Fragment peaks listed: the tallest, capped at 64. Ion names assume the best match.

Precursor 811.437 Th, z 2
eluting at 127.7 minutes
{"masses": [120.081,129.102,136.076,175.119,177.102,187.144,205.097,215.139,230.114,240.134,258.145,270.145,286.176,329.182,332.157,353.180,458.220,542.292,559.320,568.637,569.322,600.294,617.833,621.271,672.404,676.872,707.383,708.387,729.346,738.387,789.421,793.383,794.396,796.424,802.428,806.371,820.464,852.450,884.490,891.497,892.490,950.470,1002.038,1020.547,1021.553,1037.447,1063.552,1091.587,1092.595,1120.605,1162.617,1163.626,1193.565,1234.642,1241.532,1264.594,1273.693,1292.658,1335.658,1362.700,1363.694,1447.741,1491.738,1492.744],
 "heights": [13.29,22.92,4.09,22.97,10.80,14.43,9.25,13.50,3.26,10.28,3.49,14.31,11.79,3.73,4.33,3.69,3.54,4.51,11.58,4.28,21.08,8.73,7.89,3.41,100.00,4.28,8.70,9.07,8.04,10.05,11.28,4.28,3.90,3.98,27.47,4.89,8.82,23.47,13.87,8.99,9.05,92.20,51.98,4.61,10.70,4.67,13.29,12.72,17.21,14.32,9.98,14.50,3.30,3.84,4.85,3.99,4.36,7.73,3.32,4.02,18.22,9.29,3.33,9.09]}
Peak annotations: 175.119 [y1 +R] | 559.320 [y5] | 672.404 [y6 +L] | 884.490 [y8 +PD] | 569.322 [y10++ +PR] | 676.872 [y12++ +TN] | 270.145 [b2 +[+42.0106]-VQ] | 738.387 [b6] | 950.470 [b8 +PD] | 1063.552 [b9 +L] | 1273.693 [b11 +PL] | 1447.741 [b13 +SS] | 332.157 [y3-NH3] | 542.292 [y5-NH3] | 1120.605 [y10-NH3] | 617.833 [y11-NH3++] | 353.180 [b3-H2O] | 802.428 [precursor-H2O++] | 230.114 [int(QT)]
ID: [+42.0106]-VQTNPRPDLPLSSR
Probability correct: 0.99
Matched intensity: 47%
Bond coverage: 7 of 13
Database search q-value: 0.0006

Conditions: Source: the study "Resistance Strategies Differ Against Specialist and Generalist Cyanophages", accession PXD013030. Sample conditions: organism: Synechococcus; treatment: cyanophage infection. The protease here was trypsin. Spectra from Q Exactive, fragmentation method HCD.